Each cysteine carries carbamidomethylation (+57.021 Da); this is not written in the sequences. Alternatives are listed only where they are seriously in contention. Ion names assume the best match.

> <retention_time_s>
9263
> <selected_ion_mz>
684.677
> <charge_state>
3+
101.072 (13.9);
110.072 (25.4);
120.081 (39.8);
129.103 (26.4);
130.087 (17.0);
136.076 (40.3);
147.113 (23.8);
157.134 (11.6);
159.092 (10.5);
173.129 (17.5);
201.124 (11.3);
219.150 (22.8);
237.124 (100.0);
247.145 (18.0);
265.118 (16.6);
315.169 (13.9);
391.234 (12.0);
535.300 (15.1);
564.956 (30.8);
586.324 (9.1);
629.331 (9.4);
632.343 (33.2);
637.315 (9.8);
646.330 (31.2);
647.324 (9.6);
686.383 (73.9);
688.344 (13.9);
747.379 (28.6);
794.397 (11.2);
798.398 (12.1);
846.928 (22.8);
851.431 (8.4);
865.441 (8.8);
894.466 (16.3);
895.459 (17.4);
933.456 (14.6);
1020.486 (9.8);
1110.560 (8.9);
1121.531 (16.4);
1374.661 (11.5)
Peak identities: 101.072 -> Q immonium, 110.072 -> H immonium, 120.081 -> F immonium, 129.103 -> y1-H2O+, 130.087 -> y1-NH3+, 136.076 -> Y immonium, 147.113 -> y1+, 173.129 -> int. SL-CO, 201.124 -> int. SL, 237.124 -> a2+, 265.118 -> b2+, 315.169 -> int. SLN, 391.234 -> y3+, 632.343 -> y6+, 637.315 -> y12++, 794.397 -> y15++, 894.466 -> y17++, 1110.560 -> y11+, 1374.661 -> y13+
Suggested sequence: TYSLNVTYGGHQVPGSPFK
ID confidence: high, 90%
Mods: none
Elemental formula: C94H138N24O28
Monoisotopic mass: 2051.0112 Da
Share of listed intensity explained: 53%
Cleavages seen: 8 of 18
Source protein: Filamin-A (FLNA, P21333)

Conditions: The specimen is from Homo sapiens. Which fragmentation method? HCD.